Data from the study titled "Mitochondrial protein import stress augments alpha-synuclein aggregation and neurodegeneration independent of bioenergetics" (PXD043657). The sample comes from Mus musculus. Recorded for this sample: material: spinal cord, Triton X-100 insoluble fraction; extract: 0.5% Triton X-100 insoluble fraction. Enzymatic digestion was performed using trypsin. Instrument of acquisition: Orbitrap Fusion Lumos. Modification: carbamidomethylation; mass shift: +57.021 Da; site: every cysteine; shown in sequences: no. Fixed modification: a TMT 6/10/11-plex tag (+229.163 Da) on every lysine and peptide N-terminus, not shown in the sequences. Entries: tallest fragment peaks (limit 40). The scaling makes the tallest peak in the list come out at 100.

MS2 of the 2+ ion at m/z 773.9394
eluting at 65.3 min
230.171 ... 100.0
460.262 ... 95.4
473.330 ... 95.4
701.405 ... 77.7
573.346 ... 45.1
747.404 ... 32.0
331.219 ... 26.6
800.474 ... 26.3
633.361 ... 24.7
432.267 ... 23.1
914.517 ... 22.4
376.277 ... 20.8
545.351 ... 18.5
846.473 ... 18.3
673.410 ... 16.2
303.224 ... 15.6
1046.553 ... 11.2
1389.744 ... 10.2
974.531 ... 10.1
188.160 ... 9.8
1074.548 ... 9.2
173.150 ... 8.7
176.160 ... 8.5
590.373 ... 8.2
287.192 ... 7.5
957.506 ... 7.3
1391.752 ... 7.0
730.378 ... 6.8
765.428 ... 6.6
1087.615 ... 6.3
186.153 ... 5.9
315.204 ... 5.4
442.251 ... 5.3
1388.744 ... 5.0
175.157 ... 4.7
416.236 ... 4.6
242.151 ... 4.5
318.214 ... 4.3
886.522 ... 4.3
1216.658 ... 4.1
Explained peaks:
376.277,y1
473.330,y2
633.361,y3
747.404,y4
846.473,y5
974.531,y6
1087.615,y7
1216.658,y8
331.219,b1
460.262,b2
573.346,b3
701.405,b4
800.474,b5
914.517,b6
1074.548,b7
730.378,y4-NH3
957.506,y6-NH3
442.251,b2-H2O
303.224,a1
432.267,a2
545.351,a3
673.410,a4
886.522,a6
1046.553,a7
765.428,precursor-NH3 2+
242.151,internal IQ
230.171,tag ion
Candidate peptides:
1. TEIQVNCPK | 99%
Molecular formula: C61[13C]8H117N15[15N]2O20S
Theoretical neutral mass: 1545.8591 Da
Error: +3.4 ppm
Bond coverage: 8 of 8
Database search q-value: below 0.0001
Protein: Synaptophysin-like protein 1 (Sypl1, O09117)
Neutral mass: 1545.864 Da
Order taken from the database: none